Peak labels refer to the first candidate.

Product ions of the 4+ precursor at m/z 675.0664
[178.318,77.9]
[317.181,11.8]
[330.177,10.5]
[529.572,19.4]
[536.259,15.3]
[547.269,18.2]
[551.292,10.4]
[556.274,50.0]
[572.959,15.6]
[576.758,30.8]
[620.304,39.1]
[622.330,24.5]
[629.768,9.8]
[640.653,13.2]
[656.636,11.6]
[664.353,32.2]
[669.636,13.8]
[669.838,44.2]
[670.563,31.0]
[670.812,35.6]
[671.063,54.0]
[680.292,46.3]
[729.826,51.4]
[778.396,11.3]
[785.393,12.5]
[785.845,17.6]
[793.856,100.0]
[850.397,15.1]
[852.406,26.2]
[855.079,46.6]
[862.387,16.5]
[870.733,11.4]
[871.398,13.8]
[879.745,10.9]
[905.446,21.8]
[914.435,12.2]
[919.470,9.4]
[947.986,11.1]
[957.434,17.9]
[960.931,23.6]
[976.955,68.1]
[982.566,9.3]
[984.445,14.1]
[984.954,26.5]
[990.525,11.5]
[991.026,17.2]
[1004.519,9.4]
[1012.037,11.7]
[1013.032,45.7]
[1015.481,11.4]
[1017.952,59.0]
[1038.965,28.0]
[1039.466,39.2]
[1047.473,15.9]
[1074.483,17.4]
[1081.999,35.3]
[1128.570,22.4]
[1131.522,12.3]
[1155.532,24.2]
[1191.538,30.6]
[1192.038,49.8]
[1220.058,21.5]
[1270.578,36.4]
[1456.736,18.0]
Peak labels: c3 (317.181), y13+++ (529.572), z4 (536.259), b10-H2O++ (547.269), c5 (551.292), b10++ (556.274), b11++ (620.304), c6 (622.330), y10++ (629.768), z5 (664.353), b12++ (669.838), p-H2O++++ (670.563), p-NH3++++ (670.812), p-NH3++++ isotope (671.063), y11++ (680.292), y12++ (729.826), z6 (778.396), c7 (785.393), z13++ (785.845), y13++ (793.856), y14++ (850.397), c15++ (852.406), z22+++ (870.733), c8 (914.435), z16++ (957.434), c17++ (960.931), c9 (1015.481), c18++ (1017.952), z17++ (1038.965), z17++ isotope (1039.466), z18++ (1074.483), c19++ (1081.999), c10 (1128.570), c20++ (1155.532), z20++ (1191.538), z20++ isotope (1192.038), c21++ (1220.058), c22++ (1270.578), c13 (1456.736)
Hits:
- ADIHPAYETIQVTC(+57.02)SC(+57.02)GNKFETR: 0.99
PTMs: carbamidomethylation on C14 and carbamidomethylation on C16
Chemical formula: C114H177N33O39S2
Error: +1.6 ppm
Bond coverage: 18 of 22
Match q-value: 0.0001
Neutral mass: 2696.236 Da

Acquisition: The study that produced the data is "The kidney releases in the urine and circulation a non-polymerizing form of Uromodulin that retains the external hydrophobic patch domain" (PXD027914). The protease here was trypsin. Fragmentation technique: EThcD.